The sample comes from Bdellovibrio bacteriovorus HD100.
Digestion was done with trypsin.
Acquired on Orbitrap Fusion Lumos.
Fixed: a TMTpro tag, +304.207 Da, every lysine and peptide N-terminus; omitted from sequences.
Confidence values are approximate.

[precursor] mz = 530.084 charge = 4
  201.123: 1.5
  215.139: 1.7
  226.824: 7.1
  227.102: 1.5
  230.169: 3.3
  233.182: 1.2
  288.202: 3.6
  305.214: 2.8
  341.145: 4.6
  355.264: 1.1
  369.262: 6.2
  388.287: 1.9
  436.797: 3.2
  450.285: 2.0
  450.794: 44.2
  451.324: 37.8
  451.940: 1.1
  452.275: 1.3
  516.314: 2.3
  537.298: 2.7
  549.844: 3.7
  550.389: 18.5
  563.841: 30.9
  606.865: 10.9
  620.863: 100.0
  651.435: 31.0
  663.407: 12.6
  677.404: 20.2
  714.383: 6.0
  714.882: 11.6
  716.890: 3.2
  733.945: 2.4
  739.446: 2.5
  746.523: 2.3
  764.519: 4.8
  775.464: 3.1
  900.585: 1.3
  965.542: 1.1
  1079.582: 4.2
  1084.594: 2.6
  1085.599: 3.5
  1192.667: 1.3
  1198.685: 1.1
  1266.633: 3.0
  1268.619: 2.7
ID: KYPENILTVK
Match confidence: 99%
Matched intensity: 75%; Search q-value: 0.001; Protein match: Putative outer membrane protein (yiaD, Q6MJK7); Taxon: Bdellovibrio bacteriovorus; Observed mass: 2116.307 Da; Stretches of unproven order: P3-E4
Fragment annotation:
mz,ion
201.123,internal TV
215.139,internal LT
227.102,internal PE
305.214,intact tag
341.145,internal PEN
369.262,b1^2
450.794,b2^2
451.324,y1
550.389,y2
563.841,b4^2
620.863,b5^2
651.435,y3
677.404,b6^2
733.945,b7^2
764.519,y4
775.464,b8-18^2
900.585,b2